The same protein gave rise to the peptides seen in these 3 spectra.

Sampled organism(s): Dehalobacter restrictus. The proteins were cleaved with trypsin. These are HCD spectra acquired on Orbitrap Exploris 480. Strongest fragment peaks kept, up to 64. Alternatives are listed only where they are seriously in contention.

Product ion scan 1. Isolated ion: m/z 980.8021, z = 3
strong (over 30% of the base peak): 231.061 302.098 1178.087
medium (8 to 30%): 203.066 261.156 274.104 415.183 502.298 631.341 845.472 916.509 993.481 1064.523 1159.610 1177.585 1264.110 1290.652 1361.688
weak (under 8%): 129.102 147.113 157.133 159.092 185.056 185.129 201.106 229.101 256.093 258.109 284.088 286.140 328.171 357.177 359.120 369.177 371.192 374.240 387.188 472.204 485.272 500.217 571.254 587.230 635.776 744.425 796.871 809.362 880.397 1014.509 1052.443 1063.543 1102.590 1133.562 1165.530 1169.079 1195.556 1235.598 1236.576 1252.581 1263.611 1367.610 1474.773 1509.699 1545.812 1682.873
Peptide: DDALGDPMVNETHALAMGWATIEQINK (confidence 99%)
Marked peaks: y1-H2O (129.102) | y1 (147.113) | internal-AL-CO (157.133) | W immonium (159.092) | internal-AL (185.129) | internal-PM-CO (201.106) | a2 (203.066) | internal-PM (229.101) | b2 (231.061) | internal-EQ (258.109) | y2 (261.156) | a3 (274.104) | b3-H2O (284.088) | internal-LGD (286.140) | b3 (302.098) | internal-PMV (328.171) | internal-DALG (357.177) | internal-IEQ (371.192) | y3 (374.240) | a4 (387.188) | b4 (415.183) | b5 (472.204) | y4-NH3 (485.272) | y4 (502.298) | internal-PMVNE (571.254) | b6 (587.230) | y5 (631.341) | y6 (744.425) | y7 (845.472) | y8 (916.509) | y19++ (1063.543) | y9 (1102.590) | y10 (1159.610) | y21-NH3++ (1169.079) | y21++ (1177.585) | y21++ iso1 (1178.087) | y23++ (1263.611) | y23++ iso1 (1264.110) | y11 (1290.652) | y12 (1361.688) | y13 (1474.773) | y14 (1545.812) | y15 (1682.873)

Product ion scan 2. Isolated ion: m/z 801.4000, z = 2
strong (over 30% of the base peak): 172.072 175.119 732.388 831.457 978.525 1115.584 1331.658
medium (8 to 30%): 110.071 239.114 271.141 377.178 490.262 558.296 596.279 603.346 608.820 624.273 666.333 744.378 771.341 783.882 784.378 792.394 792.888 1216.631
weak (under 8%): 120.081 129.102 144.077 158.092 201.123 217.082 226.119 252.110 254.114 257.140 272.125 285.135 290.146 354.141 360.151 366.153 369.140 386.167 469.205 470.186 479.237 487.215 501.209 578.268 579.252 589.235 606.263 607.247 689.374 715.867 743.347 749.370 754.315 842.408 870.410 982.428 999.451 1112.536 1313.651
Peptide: NGVDTHFVELLSDR (confidence 99%)
Marked peaks: H immonium (110.071) | F immonium (120.081) | a2 (144.077) | y1-NH3 (158.092) | b2 (172.072) | y1 (175.119) | internal-LS (201.123) | internal-DT (217.082) | internal-TH (239.114) | b3-NH3 (254.114) | internal-HF-CO (257.140) | b3 (271.141) | internal-GVD (272.125) | internal-HF (285.135) | y2 (290.146) | internal-DTH (354.141) | y3-NH3 (360.151) | b4-NH3 (369.140) | y3 (377.178) | b4 (386.167) | b5-H2O (469.205) | b5-NH3 (470.186) | b5 (487.215) | y4 (490.262) | internal-DTHF (501.209) | y9++ (558.296) | a6 (596.279) | y5 (603.346) | b6-H2O (606.263) | b6-NH3 (607.247) | y10++ (608.820) | b6 (624.273) | y11++ (666.333) | y12++ (715.867) | y6 (732.388) | a7 (743.347) | y13++ (744.378) | b7-NH3 (754.315) | b7 (771.341) | parent-H2O++ (792.394) | parent-NH3++ (792.888) | y7 (831.457) | b8 (870.410) | y8 (978.525) | b9-NH3 (982.428) | b9 (999.451) | b10 (1112.536) | y9 (1115.584) | y10 (1216.631) | y11-H2O (1313.651) | y11 (1331.658)

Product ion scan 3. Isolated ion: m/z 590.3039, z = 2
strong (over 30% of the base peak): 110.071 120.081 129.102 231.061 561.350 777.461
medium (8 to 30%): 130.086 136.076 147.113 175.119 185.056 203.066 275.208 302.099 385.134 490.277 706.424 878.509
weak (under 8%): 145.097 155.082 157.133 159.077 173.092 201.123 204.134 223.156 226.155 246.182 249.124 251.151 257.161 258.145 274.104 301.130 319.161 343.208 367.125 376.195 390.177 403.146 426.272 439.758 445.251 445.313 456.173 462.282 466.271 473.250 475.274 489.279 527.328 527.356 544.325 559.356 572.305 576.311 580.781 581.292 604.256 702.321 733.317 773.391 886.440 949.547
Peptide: DDATAFNGIKK (confidence 99%)
Marked peaks: F immonium (120.081) | y1-H2O (129.102) | y1-NH3 (130.086) | internal-AT-CO (145.097) | y1 (147.113) | internal-AT-H2O (155.082) | internal-AT (173.092) | a2 (203.066) | b2 (231.061) | a3 (274.104) | y2 (275.208) | b3 (302.099) | b4-H2O (385.134) | internal-AFNG (390.177) | b4 (403.146) | y8++ (439.758) | y4 (445.313) | b5-H2O (456.173) | y9-H2O++ (466.271) | y9++ (475.274) | y5 (559.356) | y6 (706.424) | y7 (777.461) | y8 (878.509) | y9 (949.547)

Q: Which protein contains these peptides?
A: Phosphoribosylaminoimidazole-succinocarboxamide synthase (purC, A0A857DIU4).

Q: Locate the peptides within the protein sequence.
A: DDATAFNGIKK (30-40), NGVDTHFVELLSDR (64-77), DDALGDPMVNETHALAMGWATIEQINK (124-150).

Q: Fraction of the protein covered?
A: Out of 239 residues, 52; that is 22%.